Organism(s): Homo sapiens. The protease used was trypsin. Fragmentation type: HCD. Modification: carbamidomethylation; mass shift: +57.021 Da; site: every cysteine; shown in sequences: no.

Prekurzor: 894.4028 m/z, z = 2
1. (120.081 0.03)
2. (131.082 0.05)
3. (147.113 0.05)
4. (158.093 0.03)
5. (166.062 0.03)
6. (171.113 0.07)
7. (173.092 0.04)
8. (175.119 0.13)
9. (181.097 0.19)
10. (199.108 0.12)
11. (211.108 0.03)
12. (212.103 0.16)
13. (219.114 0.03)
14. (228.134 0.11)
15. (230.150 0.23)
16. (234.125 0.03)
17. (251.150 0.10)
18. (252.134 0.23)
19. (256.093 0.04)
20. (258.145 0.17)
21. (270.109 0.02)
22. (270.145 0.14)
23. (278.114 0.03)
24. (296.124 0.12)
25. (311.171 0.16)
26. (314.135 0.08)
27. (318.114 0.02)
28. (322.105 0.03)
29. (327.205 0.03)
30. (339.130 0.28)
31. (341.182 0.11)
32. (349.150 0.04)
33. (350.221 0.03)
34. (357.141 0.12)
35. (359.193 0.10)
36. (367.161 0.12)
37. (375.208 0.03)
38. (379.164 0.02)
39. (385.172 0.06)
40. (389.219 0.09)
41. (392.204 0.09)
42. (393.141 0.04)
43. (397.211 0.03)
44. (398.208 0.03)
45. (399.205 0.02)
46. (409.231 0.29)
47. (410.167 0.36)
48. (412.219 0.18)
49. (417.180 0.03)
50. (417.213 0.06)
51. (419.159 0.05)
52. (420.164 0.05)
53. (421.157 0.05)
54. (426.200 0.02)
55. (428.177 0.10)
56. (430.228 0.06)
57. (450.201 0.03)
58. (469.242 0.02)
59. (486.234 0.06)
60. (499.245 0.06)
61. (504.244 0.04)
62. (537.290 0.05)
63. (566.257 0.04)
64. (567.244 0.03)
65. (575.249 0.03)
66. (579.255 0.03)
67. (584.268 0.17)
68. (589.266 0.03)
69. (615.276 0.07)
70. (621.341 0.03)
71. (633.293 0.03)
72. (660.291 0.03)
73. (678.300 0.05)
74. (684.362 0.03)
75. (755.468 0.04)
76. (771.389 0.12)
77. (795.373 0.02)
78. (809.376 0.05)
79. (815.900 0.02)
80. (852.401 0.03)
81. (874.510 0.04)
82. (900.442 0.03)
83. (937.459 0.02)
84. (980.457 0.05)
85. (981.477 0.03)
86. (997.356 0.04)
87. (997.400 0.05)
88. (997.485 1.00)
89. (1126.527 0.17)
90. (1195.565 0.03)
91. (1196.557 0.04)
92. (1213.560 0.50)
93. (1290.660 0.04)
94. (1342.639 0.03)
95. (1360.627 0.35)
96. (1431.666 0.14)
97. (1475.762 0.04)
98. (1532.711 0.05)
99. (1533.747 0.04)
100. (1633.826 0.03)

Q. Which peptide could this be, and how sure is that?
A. (+43.01)-DPTAFSEPESFQPHR (prob. 0.99)

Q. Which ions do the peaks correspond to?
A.
- Imm-F, 120.081
- y1-NH3, 158.093
- int PT-CO, 171.113
- int TA, 173.092
- y1, 175.119
- int PT-H2O, 181.097
- int PT, 199.108
- int AF, 219.114
- int PTA-H2O, 252.134
- b2, 256.093
- int PTA, 270.145
- int SEP-H2O, 296.124
- int SEP, 314.135
- b3-H2O, 339.130
- b3, 357.141
- y3-NH3, 392.204
- y3, 409.231
- b4-H2O, 410.167
- int PTAF, 417.213
- b4, 428.177
- y8^2+, 499.245
- int PTAFS, 504.244
- y4, 537.290
- b5, 575.249
- int PESFQ, 589.266
- y5, 684.362
- y6, 771.389
- y8-NH3, 980.457
- y8, 997.485
- y9, 1126.527
- y10, 1213.560
- y11, 1360.627
- y12, 1431.666
- y13, 1532.711